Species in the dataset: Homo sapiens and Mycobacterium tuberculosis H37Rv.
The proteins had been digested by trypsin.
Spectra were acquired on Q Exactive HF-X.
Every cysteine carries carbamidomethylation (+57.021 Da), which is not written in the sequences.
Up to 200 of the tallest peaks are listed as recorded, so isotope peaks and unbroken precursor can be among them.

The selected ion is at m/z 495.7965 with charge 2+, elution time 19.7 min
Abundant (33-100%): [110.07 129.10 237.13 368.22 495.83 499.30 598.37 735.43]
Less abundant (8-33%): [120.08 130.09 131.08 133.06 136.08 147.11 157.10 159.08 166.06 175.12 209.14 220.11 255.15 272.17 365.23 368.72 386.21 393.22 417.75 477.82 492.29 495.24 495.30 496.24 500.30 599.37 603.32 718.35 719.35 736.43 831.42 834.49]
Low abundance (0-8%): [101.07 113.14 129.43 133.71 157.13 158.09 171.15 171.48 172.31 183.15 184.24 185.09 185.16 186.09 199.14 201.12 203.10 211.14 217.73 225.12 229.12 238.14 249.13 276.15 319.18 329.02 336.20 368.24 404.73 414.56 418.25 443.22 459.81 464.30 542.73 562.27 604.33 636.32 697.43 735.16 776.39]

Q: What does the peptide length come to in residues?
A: A total of 9 residues.

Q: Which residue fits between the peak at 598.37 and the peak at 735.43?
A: The difference is 137.06, which corresponds to histidine (H), residue mass 137.06.

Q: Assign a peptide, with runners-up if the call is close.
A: GVVHVINPR - 99%

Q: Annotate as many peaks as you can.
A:
110.07: imm. H
129.10: a2
157.10: b2
158.09: y1-NH3
171.15: internal-VV-CO
175.12: y1
199.14: internal-VV
209.14: internal-VH-CO
237.13: internal-VH
238.14: internal-VH iso1
255.15: y2-NH3
272.17: y2
336.20: internal-VVH
365.23: a4
368.22: y6++
368.72: y6++ iso1
386.21: y3
393.22: b4
417.75: y7++
418.25: y7++ iso1
464.30: a5
492.29: b5
499.30: y4
500.30: y4 iso1
598.37: y5
599.37: y5 iso1
735.43: y6
736.43: y6 iso1
834.49: y7

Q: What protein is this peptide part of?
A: Conserved protein (Rv1598c, O06592, Mycobacterium tuberculosis), residues 98 to 106.